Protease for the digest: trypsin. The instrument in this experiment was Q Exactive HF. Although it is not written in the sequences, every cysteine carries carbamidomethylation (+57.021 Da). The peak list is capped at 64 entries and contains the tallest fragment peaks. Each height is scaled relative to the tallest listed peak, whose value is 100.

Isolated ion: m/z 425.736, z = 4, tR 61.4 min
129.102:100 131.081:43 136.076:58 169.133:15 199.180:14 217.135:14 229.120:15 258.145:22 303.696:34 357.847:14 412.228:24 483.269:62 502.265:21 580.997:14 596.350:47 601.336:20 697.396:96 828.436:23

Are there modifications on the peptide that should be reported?
The answer is no.

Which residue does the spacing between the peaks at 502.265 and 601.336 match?
Observed difference: 99.071. Matching residue: valine (V). Residue mass: 99.068.

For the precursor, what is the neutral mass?
Subtract 1.00728 from the m/z and multiply the result by 4: 1698.915 Da.

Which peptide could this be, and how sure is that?
IMKEVLSAMTLAHQK (secure)

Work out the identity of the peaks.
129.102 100 y1-H2O
131.081 43 n/a
136.076 58 n/a
169.133 15 n/a
199.180 14 n/a
217.135 14 a2
229.120 15 n/a
258.145 22 y2-NH3
303.696 34 n/a
357.847 14 n/a
412.228 24 y3
483.269 62 y4
502.265 21 b4
580.997 14 n/a
596.350 47 y5
601.336 20 b5
697.396 96 y6
828.436 23 y7

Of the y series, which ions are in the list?
y3, y4, y5, y6 and y7.

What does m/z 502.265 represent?
The m/z 502.265 peak is b4, meaning the first 4 residues (IMKE), charge 1+.